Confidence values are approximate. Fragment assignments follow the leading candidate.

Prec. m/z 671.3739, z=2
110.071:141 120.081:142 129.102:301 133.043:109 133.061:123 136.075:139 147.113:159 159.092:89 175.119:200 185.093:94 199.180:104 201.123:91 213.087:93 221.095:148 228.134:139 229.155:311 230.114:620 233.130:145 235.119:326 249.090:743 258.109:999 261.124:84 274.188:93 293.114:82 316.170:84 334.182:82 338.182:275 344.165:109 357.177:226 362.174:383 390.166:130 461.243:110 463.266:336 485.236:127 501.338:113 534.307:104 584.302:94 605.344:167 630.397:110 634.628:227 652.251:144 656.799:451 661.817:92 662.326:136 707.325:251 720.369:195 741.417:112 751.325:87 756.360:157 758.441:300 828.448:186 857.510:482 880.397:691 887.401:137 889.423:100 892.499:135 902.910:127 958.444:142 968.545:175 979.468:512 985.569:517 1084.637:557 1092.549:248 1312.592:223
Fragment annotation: 258.11 (b(2)), 230.11 (a(2)), 1084.64 (y(9)), 985.57 (y(8)), 857.51 (y(7)), 129.10 (y(1)-H2O), 758.44 (y(6)), 357.18 (b(3)), 968.55 (y(8)-NH3), 147.11 (y(1)), 485.24 (b(4)), 501.34 (y(4)), 741.42 (y(6)-NH3), 534.31 (y(9)-NH3++), 584.30 (b(5))
Candidates:
  (+57.02)-AEVQVQELQLK (low, 60%)
  AE(+57.02)VQVQELQLK (very low, 10%)
The doubt is over which residue is modified.
Measured neutral mass: 1340.733 Da

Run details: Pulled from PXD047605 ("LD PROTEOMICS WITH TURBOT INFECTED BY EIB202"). Sample from Scophthalmus maximus. The sample: material: liver lipid droplets; time: 48 hours post-injection; treatment: PBS injection (control). The proteins were cleaved with trypsin. These are HCD spectra acquired on Q Exactive HF.